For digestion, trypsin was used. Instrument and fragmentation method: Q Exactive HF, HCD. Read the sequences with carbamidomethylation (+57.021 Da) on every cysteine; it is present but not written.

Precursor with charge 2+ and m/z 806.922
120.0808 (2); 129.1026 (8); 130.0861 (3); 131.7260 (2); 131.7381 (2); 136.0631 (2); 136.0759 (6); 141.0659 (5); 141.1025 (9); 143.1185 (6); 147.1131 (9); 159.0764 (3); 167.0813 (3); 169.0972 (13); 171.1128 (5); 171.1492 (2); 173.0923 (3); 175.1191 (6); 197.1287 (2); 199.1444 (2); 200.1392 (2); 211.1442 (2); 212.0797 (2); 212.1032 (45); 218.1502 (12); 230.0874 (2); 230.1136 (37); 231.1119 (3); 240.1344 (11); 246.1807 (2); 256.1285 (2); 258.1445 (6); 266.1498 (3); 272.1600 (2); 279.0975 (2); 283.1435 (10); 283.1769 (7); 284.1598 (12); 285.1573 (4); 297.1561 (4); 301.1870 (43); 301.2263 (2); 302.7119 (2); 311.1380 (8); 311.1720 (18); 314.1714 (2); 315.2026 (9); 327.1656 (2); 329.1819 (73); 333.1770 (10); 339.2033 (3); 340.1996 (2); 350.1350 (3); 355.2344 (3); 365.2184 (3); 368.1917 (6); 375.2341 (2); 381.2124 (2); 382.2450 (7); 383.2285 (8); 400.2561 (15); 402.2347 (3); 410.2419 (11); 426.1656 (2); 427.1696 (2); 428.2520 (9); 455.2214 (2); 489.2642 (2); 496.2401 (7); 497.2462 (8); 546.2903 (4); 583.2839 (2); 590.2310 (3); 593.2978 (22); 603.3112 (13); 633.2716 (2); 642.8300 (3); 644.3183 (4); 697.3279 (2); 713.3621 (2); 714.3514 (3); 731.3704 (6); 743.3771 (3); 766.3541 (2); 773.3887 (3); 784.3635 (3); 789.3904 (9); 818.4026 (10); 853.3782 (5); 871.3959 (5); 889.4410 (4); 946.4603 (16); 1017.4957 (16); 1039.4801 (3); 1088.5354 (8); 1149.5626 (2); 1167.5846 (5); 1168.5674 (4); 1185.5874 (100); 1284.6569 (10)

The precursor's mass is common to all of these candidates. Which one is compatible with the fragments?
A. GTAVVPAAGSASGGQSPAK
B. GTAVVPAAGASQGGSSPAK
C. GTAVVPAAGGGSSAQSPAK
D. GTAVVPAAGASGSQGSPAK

Final answer: B, GTAVVPAAGASQGGSSPAK. Per candidate, the matched b and y ions number 17 for A, 21 for B, 16 for C and 18 for D.

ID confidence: near certain, 99%
Ion assignments:
mz,ion
1185.59,y14
329.18,b4
212.10,b3-H2O
301.19,a4
230.11,b3
593.30,y14 2+
311.17,b4-H2O
1017.50,y12
946.46,y11
400.26,a5
603.31,y7
169.10,int. PA
218.15,y2
240.13,int. PAA
410.24,b5-H2O
818.40,y9
1284.66,y15
147.11,y1
315.20,y3
141.10,int. PA-CO
428.25,b5
1088.54,y13
129.10,y1-H2O
143.12,int. AV-CO
731.37,y8
368.19,int. PAAGA
141.07,b2-H2O
1167.58,y14-H2O
171.11,int. AV
889.44,y10
1168.57,y14-NH3
546.29,y6
297.16,int. PAAG
159.08,b2
130.09,y1-NH3
402.23,y4
642.83,y15 2+
173.09,int. TA
339.20,int. VPAA
171.15,int. VV-CO
713.36,y8-H2O
199.14,int. VV
272.16,int. TAV
197.13,int. VP
489.26,y5
200.14,y2-H2O
256.13,int. SPA